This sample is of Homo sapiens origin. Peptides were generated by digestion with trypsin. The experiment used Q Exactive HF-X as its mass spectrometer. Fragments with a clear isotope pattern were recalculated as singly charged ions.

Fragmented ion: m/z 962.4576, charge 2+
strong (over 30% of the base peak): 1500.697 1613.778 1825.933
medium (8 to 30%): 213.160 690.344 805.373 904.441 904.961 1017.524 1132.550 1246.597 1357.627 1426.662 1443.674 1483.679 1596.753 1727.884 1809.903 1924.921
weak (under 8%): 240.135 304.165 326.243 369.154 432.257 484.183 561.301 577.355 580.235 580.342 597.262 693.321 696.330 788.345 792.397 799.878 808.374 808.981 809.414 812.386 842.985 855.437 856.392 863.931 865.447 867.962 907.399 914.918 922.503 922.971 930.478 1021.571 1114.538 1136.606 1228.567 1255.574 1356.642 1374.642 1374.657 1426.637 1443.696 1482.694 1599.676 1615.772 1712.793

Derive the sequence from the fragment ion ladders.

The precursor ion at m/z 962.4576 carries charge 2+, so its neutral mass is 1922.901 Da.

y ladder, starting at 19.018 for water plus a proton, read from the C-terminus:
y2 304.165: +285.147 = a mass that would fit E + R, or V + W
y3 432.257: +128.092 = K
y4 561.301: +129.044 = E
y5 690.344: +129.043 = E
y6 805.373: +115.029 = D
y7 904.441: +99.068 = V
y8 1017.524: +113.083 = L/I
y9 1132.550: +115.026 = D
y10 1246.597: +114.047 = N
y11 1374.657: +128.060 = Q
Mass difference, last y ion to MH+: 549.25 = an unresolved gap

b series, N-terminal residue first, counted from a proton (1.007):
b2 213.160: +212.153 = a mass that would fit L/I + V
b3 326.243: +113.083 = L/I
b ion 907.399: +581.156 = an unresolved gap

Joining the ladders at b 326.243 and y 1374.657: 224.02 = an unresolved gap

These steps get as far as [212.153 Da]L[224.02 Da]QNDLVDEEK[285.147 Da], leaving the gaps open. Mass does not tell L from I, so L stands for either.

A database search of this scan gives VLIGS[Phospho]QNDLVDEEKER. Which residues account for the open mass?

VL weighs 212.152, for the gap of 212.153.
GS[Phospho] weighs 224.020, for the gap of 224.02.
ER weighs 285.144, for the gap of 285.147.
Calculated mass 1922.899 Da; observed 1922.901 Da.

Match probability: 0.99
Labelled peaks: 304.165 y2 | 432.257 y3 | 561.301 y4 | 690.344 y5 | 805.373 y6 | 904.441 y7 | 1017.524 y8 | 1132.550 y9 | 1246.597 y10 | 1374.657 y11 | 856.392 y14^2 | 213.160 b2 | 326.243 b3 | 907.399 b8 | 788.345 y6-NH3 | 1114.538 y9-H2O | 1356.642 y11-H2O | 1357.627 y11-NH3 | 1443.674 y12-H3PO4 | 1500.697 y13-H3PO4 | 1613.778 y14-H3PO4 | 863.931 y15-H3PO4^2 | 580.342 b6-H3PO4 | 809.414 b8-H3PO4 | 922.503 b9-H3PO4 | 1021.571 b10-H3PO4 | 1136.606 b11-H3PO4